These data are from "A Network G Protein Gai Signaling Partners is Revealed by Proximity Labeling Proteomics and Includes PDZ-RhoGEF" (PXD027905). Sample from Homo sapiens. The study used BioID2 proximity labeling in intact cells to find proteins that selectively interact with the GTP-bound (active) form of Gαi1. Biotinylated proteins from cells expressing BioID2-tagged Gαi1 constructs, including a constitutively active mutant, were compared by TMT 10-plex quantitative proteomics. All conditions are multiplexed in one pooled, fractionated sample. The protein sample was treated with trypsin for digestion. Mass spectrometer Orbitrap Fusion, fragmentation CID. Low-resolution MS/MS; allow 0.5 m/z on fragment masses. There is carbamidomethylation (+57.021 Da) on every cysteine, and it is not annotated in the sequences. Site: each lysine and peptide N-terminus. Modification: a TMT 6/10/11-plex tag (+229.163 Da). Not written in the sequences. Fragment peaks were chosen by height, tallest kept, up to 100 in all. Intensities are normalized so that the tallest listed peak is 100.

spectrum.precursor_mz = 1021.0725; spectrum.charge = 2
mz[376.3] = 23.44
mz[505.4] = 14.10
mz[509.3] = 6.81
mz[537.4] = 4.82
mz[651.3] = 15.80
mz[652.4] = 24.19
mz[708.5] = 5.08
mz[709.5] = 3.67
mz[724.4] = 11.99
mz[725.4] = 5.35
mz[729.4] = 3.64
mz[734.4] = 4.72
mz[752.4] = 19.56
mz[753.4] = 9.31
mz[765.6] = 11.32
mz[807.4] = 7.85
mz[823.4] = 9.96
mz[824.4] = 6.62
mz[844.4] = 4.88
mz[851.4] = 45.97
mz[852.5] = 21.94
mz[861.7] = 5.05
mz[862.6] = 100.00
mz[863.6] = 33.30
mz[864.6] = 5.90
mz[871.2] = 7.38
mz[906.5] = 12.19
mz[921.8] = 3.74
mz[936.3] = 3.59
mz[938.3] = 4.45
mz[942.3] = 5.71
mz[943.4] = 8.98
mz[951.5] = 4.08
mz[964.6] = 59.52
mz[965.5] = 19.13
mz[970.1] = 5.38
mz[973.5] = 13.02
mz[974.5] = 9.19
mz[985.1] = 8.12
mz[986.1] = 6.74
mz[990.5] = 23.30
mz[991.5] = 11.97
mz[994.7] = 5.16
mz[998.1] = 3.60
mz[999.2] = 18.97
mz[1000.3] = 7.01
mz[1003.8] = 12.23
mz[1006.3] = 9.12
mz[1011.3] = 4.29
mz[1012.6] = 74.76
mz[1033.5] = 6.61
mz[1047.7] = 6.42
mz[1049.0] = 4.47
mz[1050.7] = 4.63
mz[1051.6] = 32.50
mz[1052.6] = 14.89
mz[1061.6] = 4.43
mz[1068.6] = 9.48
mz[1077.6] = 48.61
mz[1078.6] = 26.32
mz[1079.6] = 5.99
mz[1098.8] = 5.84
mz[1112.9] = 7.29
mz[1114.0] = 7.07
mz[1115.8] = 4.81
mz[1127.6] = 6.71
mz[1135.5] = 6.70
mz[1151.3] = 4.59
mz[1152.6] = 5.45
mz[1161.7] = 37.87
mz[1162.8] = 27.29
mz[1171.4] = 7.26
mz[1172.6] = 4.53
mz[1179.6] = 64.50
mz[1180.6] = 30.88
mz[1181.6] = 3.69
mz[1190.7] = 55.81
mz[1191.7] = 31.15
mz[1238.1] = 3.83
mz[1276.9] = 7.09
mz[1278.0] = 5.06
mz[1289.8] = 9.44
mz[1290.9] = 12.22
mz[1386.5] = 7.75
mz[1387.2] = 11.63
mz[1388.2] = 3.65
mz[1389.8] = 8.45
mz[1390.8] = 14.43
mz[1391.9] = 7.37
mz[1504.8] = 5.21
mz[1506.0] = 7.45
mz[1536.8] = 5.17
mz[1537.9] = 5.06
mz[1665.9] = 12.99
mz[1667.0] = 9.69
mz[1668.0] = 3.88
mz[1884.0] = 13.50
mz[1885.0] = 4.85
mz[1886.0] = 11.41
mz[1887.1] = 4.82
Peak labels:
mz,ion
376.3,y1
505.4,y2
652.4,y3
765.6,y4
862.6,y5
990.5,y6
1077.6,y7
1190.7,y8
1289.8,y9
1390.8,y10
1504.8,y11
537.4,b3
651.3,b4
752.4,b5
851.4,b6
964.6,b7
1051.6,b8
1179.6,b9
1389.8,b11
1536.8,b12
1665.9,b13
973.5,y6-NH3
734.4,b5-H2O
1033.5,b8-H2O
1161.7,b9-H2O
509.3,a3
724.4,a5
823.4,a6
753.4,b5 13C
852.5,b6 13C
863.6,y5 13C
965.5,b7 13C
974.5,y6-NH3 13C
991.5,y6 13C
1052.6,b8 13C
1078.6,y7 13C
1162.8,b9-H2O 13C
1180.6,b9 13C
1191.7,y8 13C
1391.9,y10 13C
1537.9,b12 13C
1667.0,b13 13C
Possible sequences:
  GSYNTVLSQPLFEK - 0.99
Calculated monoisotopic mass: 2040.1297 Da; Mass error: +0.3 ppm; Explained intensity: 68%; Bond coverage: 11 of 13; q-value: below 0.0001; Protein match: Protein FAM171A1 (FAM171A1, Q5VUB5); Position in protein: 487-500; Species: Homo sapiens; Stretches of unproven order: G1-Y3